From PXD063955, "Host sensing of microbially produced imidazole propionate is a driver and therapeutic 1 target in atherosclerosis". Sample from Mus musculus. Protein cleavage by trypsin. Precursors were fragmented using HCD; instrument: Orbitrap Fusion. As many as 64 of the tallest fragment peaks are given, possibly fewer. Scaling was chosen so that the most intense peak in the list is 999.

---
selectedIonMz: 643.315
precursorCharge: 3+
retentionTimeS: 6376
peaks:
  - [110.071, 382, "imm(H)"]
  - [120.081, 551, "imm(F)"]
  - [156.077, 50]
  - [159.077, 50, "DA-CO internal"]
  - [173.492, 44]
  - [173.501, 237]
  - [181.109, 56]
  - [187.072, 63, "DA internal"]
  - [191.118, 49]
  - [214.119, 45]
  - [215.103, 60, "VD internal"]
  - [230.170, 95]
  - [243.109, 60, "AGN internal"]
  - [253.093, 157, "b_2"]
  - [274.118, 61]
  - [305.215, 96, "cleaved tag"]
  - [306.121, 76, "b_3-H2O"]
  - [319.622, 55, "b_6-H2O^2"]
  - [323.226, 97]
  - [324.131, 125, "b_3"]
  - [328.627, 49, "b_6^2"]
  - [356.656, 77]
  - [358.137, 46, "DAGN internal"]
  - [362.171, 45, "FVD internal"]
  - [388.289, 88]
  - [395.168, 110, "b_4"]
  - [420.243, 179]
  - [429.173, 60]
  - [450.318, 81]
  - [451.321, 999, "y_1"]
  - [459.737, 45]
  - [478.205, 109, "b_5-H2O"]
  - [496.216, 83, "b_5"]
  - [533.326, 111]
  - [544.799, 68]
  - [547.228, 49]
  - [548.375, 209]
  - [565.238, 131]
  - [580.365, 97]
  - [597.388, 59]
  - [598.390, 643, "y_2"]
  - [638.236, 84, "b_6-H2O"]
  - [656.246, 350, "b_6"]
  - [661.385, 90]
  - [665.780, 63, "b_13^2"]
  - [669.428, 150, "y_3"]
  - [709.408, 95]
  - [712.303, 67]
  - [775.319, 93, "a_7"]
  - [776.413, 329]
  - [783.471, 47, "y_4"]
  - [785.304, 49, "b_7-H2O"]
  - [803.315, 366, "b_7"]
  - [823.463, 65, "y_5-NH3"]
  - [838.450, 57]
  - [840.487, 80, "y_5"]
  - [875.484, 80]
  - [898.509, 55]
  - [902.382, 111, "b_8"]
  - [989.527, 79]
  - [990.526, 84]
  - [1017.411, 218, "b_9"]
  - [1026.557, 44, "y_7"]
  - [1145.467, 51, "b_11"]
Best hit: HDAATC(cam)FVDAGNAFK(tmtpro)
Chance of being right: 0.99
Modified residues: carbamidomethylation on C6 and a TMTpro tag on K15
Formula: C78[13C]7H127N21[15N]2O26S
Bonds covered: 13 of 14
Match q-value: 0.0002
Protein: Alpha-soluble NSF attachment protein (Napa, Q9DB05)
Location: 79-93
Species: Mus musculus
Neutral mass: 1926.923 Da
Order not fixed by the main ion series: H1-D2